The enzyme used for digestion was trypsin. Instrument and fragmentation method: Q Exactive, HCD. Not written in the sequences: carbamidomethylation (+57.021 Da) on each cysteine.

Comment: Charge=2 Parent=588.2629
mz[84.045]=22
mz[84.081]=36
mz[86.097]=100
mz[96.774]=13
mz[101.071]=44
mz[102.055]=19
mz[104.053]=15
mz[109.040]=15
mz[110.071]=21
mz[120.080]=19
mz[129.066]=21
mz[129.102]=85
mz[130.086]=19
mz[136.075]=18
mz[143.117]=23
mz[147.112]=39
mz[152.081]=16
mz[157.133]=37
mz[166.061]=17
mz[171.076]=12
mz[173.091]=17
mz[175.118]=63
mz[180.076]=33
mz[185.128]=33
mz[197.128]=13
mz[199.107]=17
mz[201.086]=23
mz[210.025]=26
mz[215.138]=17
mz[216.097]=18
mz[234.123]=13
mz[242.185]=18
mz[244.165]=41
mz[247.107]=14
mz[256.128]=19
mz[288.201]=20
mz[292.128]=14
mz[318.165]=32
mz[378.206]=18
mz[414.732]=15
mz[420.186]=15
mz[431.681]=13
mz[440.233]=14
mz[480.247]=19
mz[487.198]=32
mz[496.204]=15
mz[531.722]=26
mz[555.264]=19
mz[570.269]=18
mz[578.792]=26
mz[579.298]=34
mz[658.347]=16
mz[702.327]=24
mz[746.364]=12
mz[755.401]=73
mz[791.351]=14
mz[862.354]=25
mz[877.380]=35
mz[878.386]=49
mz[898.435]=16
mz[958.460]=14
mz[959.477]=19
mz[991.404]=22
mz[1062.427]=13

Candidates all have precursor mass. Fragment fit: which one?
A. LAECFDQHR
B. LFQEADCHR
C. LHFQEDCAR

Option A. b and y ions matched in the spectrum: 11 for A, 3 for B and 3 for C.

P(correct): 99%
Ion assignments:
y1 +R	175.118
y3 +QH	440.233
y4 +D	555.264
y5 +F	702.327
y6 +C	862.354
y6++	431.681
y7 +E	991.404
y7++	496.204
y8 +A	1062.427
y8++	531.722
b2 +LA	185.128
y7-H2O++	487.198
a2	157.133
imm. E-H2O	84.045
imm. L/I	86.097
imm. Q	101.071
imm. E	102.055
imm. H	110.071
imm. F	120.080